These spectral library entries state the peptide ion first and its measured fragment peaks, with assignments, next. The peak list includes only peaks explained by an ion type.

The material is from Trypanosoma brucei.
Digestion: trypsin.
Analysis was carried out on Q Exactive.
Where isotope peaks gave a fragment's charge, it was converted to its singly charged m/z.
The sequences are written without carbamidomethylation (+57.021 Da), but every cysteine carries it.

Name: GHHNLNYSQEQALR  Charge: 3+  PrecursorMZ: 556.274
• 101.071 ... 31 (imm. Q)
• 102.056 ... 17 (imm. E)
• 110.072 ... 39 (imm. H)
• 136.076 ... 100 (imm. Y)
• 158.093 ... 8 (y1-NH3)
• 175.119 ... 49 (y1)
• 195.089 ... 16 (b2)
• 216.098 ... 10 (internal-SQ)
• 252.108 ... 5 (internal-HN)
• 288.204 ... 8 (y2)
• 314.136 ... 14 (b3-H2O)
• 332.147 ... 6 (b3)
• 359.242 ... 22 (y3)
• 418.693 ... 14 (b7++)
• 446.189 ... 10 (b4)
• 453.207 ... 5 (b8-H2O++)
• 453.695 ... 7 (b8-NH3++)
• 462.213 ... 5 (b8++)
• 470.275 ... 5 (y4-NH3)
• 487.298 ... 36 (y4)
• 559.274 ... 20 (b5)
• 598.332 ... 7 (y5-H2O)
• 616.344 ... 79 (y5)
• 656.293 ... 13 (b6-NH3)
• 673.317 ... 62 (b6)
• 727.373 ... 24 (y6-NH3)
• 744.400 ... 59 (y6)
• 814.404 ... 11 (y7-NH3)
• 831.433 ... 67 (y7)
• 836.390 ... 22 (b7)
• 994.487 ... 11 (y8)
Reliability: 0.99

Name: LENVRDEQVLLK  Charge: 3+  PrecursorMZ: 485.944
• 101.072 ... 20 (imm. Q)
• 102.056 ... 22 (imm. E)
• 129.103 ... 74 (y1-H2O)
• 130.087 ... 45 (y1-NH3)
• 147.113 ... 78 (y1)
• 215.139 ... 61 (a2)
• 225.124 ... 19 (b2-H2O)
• 260.198 ... 29 (y2)
• 709.358 ... 13 (b6-H2O)
• 710.348 ... 46 (b6-NH3)
• 727.378 ... 53 (b6)
• 838.414 ... 47 (b7-H2O)
• 1083.549 ... 15 (b9)
• 1213.693 ... 98 (y10)
• 1342.735 ... 100 (y11)
Reliability: 0.99